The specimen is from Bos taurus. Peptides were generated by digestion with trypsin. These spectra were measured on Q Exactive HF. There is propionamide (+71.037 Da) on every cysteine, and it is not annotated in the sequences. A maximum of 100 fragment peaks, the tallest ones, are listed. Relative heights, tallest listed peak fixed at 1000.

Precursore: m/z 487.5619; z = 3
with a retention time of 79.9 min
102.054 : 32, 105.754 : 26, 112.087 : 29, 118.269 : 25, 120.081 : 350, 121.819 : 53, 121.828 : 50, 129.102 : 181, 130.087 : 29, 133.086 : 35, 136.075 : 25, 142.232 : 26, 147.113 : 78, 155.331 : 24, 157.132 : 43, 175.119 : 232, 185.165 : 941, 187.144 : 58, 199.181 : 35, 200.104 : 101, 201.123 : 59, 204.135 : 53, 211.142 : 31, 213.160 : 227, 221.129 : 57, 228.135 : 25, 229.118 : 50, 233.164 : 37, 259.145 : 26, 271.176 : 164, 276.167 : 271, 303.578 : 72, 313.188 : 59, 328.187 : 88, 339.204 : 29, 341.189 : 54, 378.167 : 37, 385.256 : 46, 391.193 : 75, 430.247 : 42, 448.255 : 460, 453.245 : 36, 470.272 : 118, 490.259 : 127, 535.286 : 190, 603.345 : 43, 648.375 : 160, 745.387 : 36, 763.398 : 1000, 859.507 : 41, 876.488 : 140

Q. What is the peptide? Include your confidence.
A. TFEMSDFIVDTR
Probability: 99%
Also possible: nothing close

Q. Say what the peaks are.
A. {"F immonium": 120.081, "y2": 276.167, "y1": 175.119, "y4": 490.259, "y3": 391.193, "a2": 221.129, "y5": 603.345, "b3": 378.167, "E immonium": 102.054, "R-NH3 immonium": 112.087}

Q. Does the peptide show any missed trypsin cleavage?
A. No missed sites.

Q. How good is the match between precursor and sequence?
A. The deviation from the calculated m/z of 487.5624 is -1.0 ppm.

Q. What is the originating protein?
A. Filamin B (FLNB, E1BKX7), residues 2048 to 2059.

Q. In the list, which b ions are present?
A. b3.